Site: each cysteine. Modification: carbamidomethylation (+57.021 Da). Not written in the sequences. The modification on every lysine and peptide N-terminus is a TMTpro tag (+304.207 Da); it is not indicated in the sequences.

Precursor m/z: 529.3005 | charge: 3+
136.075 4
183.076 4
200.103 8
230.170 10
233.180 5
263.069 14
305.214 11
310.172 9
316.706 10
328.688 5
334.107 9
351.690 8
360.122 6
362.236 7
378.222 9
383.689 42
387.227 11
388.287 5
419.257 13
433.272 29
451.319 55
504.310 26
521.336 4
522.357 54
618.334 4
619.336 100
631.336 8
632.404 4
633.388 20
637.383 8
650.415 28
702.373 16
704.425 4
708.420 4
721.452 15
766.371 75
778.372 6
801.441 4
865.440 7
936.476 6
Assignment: GAADM[Oxidation]VAQAK
Confidence: firm
Precursor mass error: +0.4 ppm
Cleavages seen: 9 of 9
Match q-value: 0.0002
Organism: Mus musculus
Order taken from the database: none
Fragment ions:
200.103 → int. AQ
263.069 → int. DM[Oxidation]
305.214 → intact tag
334.107 → int. ADM[Oxidation]
362.236 → b1
433.272 → b2
451.319 → y1
504.310 → b3
522.357 → y2
619.336 → b4
632.404 → y3-H2O
633.388 → y3-NH3
650.415 → y3
702.373 → b5-CH4SO
704.425 → y4-NH3
721.452 → y4
766.371 → b5
801.441 → b6-CH4SO
865.440 → b6
936.476 → b7

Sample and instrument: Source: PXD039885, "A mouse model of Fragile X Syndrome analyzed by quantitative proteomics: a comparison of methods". Sample source (organism): Mus musculus. The digesting enzyme was trypsin. Instrument: Orbitrap Eclipse, HCD.